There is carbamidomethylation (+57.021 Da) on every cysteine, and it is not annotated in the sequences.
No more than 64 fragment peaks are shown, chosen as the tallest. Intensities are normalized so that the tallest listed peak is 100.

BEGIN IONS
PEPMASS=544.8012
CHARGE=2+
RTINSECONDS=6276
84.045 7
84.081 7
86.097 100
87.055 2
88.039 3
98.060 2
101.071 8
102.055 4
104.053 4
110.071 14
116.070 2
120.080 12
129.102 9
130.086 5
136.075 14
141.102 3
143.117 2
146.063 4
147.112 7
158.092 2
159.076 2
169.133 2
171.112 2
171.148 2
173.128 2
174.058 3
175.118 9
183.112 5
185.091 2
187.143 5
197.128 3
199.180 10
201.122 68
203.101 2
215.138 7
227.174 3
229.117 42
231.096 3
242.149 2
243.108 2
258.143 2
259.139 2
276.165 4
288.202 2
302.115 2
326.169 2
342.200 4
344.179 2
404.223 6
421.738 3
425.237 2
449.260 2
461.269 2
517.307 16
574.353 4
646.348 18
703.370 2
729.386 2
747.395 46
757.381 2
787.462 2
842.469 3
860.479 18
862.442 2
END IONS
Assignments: 86.10: imm(L/I), 201.12: a2, 747.40: y6, 229.12: b2, 860.48: y7, 646.35: y5, 517.31: y4, 199.18: int LL-28, 175.12: y1, 101.07: imm(Q), 215.14: int LT, 84.05: imm(E-18), 404.22: y3, 187.14: int LT-28, 276.17: y2, 342.20: b3, 102.06: imm(E), 842.47: y7-18, 421.74: y7-18^2, 227.17: int LL, 197.13: int LT-18, 231.10: int TE, 88.04: a1, 242.15: int LQ, 158.09: y1-17, 344.18: int LTE, 729.39: y6-18, 203.10: int TE-28, 425.24: b4-18, 326.17: int LTE-18, 259.14: y2-17
Peptide: DLLTELQTR (prob. 0.99)
Modified residues: none
Monoisotopic mass: 1087.5873 Da
Precursor error: +0.5 ppm
Bond coverage: 7 of 8
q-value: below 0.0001
Protein match: Kinectin 1 (KTN1, A0A671USX8)
Position in protein: 1140-1148
Neutral mass: 1087.588 Da
Residues the ladder does not order: D1-L2

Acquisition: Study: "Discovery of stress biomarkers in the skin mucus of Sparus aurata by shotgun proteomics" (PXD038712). Taxonomy: Sparus aurata. Sample details: material: skin mucus; treatment: hypoxia. The proteins underwent trypsin digestion. Tandem mass spectra were obtained on Q Exactive.